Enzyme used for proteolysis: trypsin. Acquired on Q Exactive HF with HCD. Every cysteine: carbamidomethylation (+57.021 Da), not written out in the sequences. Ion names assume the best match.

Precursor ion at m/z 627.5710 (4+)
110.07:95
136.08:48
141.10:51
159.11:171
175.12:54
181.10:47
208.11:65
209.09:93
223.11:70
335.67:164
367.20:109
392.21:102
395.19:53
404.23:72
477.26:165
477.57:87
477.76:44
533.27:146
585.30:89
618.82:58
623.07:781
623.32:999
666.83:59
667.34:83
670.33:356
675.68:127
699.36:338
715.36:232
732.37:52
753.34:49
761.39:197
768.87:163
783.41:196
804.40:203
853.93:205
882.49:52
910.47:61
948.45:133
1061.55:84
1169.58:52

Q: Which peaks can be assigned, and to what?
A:
175.12 y(1) +R
404.23 y(3) +TQ
533.27 y(4) +E
670.33 y(5) +H
335.67 y(5)(2+)
783.41 y(6) +I
392.21 y(6)(2+)
882.49 y(7) +V
477.26 y(8)(2+) +A
585.30 y(10)(2+) +TD
666.83 y(11)(2+) +Y
715.36 y(12)(2+) +P
675.68 y(17)(3+)
699.36 y(18)(3+) +A
732.37 y(19)(3+) +V
761.39 y(20)(3+) +S
208.11 b(2)-H2O
209.09 b(2)-NH3
395.19 b(4)-NH3
948.45 b(9)-NH3
1061.55 b(10)-NH3
768.87 b(14)-H2O(2+)
804.40 b(15)-H2O(2+)
853.93 b(16)-H2O(2+)
910.47 b(17)-H2O(2+)
623.07 p-H2O(4+)
623.32 p-NH3(4+)
110.07 Imm-H
136.08 Imm-Y

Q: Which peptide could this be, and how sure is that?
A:
1) QPSVADRPNLPYTDAVIHETQR (99%)

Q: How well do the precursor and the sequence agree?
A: The m/z calculates to 627.5714, so the error is -0.6 ppm.

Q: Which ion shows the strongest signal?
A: The annotation at m/z 623.32 is p-NH3(4+), which stands for the whole peptide after loss of ammonia.